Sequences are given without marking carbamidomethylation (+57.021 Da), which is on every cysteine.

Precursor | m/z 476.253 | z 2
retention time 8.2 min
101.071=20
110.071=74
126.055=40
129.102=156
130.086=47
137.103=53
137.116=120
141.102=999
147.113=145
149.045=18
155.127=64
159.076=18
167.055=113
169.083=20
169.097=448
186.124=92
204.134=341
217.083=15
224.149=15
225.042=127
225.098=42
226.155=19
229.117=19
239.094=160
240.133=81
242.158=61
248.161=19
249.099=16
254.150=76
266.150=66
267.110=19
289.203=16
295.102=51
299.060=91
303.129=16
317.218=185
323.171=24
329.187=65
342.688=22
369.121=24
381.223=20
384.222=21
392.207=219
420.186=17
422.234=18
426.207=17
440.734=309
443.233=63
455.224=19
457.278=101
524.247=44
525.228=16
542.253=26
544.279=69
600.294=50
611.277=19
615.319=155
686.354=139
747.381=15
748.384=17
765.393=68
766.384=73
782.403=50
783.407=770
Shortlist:
- APPAATNSSK[Label:13C(6)15N(2)] (confidence 99%)
Modified residues: a heavy SILAC label on K10 | Calculated monoisotopic mass: 950.4913 Da | Backbone bonds with an ion: 9 of 9 | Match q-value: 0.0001 | Organism: Homo sapiens | Precursor neutral mass: 950.491 Da | Residues the ladder does not order: none
What each peak is: 141.102 = a2 | 783.407 = y8 | 169.097 = b2 | 440.734 = y9++ | 392.207 = y8++ | 615.319 = y6 | 686.354 = y7 | 137.116 = y1-H2O | 240.133 = int(PAA) | 766.384 = y8-NH3 | 544.279 = y5 | 765.393 = y8-H2O | 266.150 = b3 | 329.187 = y3 | 155.127 = y1 | 443.233 = y4 | 242.158 = y2 | 542.253 = int(PAATNS) | 455.224 = int(PAATN) | 426.207 = y4-NH3 | 303.129 = int(TNS) | 224.149 = y2-H2O

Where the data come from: The sample derives from Homo sapiens. Sample details: strain: HEK293T; material: nuclear extract pull-down; extract: mononucleosome pull-down, in-gel digest; bait: H2AK119ub1 mononucleosome and unmodified H2A mononucleosome mixed. Proteolysis: trypsin. Fragmentation by HCD; spectra measured on Q Exactive.